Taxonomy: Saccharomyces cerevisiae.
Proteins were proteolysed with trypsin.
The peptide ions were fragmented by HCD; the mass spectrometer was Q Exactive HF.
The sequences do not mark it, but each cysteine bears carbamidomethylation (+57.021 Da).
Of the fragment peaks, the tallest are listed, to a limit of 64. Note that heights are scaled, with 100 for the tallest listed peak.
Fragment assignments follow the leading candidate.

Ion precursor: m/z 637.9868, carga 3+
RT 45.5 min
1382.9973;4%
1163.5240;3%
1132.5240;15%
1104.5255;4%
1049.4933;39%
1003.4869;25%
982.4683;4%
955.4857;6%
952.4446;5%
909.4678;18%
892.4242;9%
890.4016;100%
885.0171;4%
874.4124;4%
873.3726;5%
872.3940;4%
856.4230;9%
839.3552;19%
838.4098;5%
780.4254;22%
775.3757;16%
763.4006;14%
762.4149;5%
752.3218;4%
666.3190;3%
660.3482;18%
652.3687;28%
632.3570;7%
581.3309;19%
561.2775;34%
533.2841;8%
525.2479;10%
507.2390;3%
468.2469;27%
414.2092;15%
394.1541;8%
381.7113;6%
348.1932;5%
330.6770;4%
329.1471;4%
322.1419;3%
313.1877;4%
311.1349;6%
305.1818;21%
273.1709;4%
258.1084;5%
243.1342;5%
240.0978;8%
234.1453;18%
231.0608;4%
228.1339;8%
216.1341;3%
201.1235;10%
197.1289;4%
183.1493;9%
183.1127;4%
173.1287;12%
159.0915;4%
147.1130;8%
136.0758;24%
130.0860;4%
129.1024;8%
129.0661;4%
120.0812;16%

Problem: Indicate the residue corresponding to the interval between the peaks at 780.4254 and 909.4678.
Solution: The interval measures 129.0424 and matches glutamate (E), residue mass 129.0426.

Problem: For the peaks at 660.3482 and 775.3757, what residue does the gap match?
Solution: The gap amounts to 115.0275; the matching residue is aspartate (D) at residue mass 115.0269.

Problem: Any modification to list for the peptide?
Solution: None.

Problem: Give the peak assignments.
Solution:
| m/z | ion |
|---|---|
| 120.0812 | immonium F |
| 129.1024 | y1-H2O |
| 130.0860 | y1-NH3 |
| 136.0758 | immonium Y |
| 147.1130 | y1 |
| 216.1341 | y2-H2O |
| 231.0608 | internal-DD |
| 234.1453 | y2 |
| 240.0978 | internal-EQ-H2O |
| 243.1342 | internal-LE |
| 258.1084 | internal-EQ |
| 305.1818 | y3 |
| 311.1349 | internal-EQA-H2O |
| 313.1877 | internal-QAL |
| 322.1419 | internal-YAS |
| 329.1471 | internal-EQA |
| 330.6770 | b5++ |
| 348.1932 | internal-ALY |
| 381.7113 | y7-H2O++ |
| 414.2092 | b3 |
| 468.2469 | y4 |
| 533.2841 | a4 |
| 561.2775 | b4 |
| 581.3309 | y5 |
| 632.3570 | a5 |
| 652.3687 | y6 |
| 660.3482 | b5 |
| 666.3190 | b11++ |
| 762.4149 | y7-H2O |
| 763.4006 | y7-NH3 |
| 775.3757 | b6 |
| 780.4254 | y7 |
| 872.3940 | b7-H2O |
| 873.3726 | b7-NH3 |
| 874.4124 | b15-H2O++ |
| 890.4016 | b7 |
| 909.4678 | y8 |
| 1003.4869 | b8 |
| 1132.5240 | b9 |

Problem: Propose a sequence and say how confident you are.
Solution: REQFVDDLEQALYASK
ID confidence: 99%

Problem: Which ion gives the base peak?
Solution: Ion: b7. m/z: 890.4016. Corresponds to the first 7 residues (REQFVDD), charge 1+.

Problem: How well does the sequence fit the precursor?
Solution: We calculate m/z 637.9864, so the error is +0.6 ppm.

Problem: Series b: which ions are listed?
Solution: b3, b4, b5, b6, b7, b8, b9 and b11.

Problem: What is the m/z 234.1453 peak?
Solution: You are looking at y2 at m/z 234.1453, which corresponds to the last 2 residues (SK), charge 1+.